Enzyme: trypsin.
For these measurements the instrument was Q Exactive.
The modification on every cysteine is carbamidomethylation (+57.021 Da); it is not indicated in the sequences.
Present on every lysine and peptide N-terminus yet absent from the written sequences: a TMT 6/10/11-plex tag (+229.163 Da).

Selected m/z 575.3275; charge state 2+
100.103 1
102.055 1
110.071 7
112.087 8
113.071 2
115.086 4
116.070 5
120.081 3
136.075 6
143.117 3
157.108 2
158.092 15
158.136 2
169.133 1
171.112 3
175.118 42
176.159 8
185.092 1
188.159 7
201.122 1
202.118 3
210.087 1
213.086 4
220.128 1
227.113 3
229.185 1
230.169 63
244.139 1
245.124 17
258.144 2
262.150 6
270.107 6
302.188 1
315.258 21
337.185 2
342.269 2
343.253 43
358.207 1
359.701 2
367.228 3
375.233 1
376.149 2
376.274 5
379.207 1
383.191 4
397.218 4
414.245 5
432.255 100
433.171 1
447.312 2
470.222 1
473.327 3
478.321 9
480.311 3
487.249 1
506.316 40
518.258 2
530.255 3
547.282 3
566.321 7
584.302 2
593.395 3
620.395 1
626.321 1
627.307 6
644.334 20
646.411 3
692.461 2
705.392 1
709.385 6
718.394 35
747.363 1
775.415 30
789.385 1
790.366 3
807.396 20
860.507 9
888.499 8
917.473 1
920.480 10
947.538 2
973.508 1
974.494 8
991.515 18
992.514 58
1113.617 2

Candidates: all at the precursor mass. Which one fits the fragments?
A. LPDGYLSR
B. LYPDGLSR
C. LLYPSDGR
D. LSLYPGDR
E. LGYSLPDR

B, which is LYPDGLSR. How many b and y ions does each candidate match? 7 for A, 12 for B, 3 for C, 4 for D and 4 for E.

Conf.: 0.99
Ions assigned: y4 = 432.255, intact tag = 230.169, b1 = 343.253, y1 = 175.118, b2 = 506.316, b4 = 718.394, b5 = 775.415, a1 = 315.258, y7 = 807.396, y6 = 644.334, y2-NH3 = 245.124, y1-NH3 = 158.092, a2 = 478.321, a6 = 860.507, b6 = 888.499, Imm-R-NH3 = 112.087, parent-H2O(2+) = 566.321, y6-NH3 = 627.307, y2 = 262.150, Imm-Y = 136.075, internal PDG = 270.107, y4-H2O = 414.245, internal PD = 213.086, internal PDGL = 383.191, internal GL = 171.112, y5 = 547.282, internal GL-CO = 143.117, y5-NH3 = 530.255, y7-NH3 = 790.366, y1-H2O = 157.108, internal GLS = 258.144, internal YPD = 376.149, y7-H2O = 789.385, internal PDGLS = 470.222, y3-NH3 = 358.207, y3 = 375.233, internal LS = 201.122, y6-H2O = 626.321, internal PD-CO = 185.092, internal YPDG = 433.171, y2-H2O = 244.139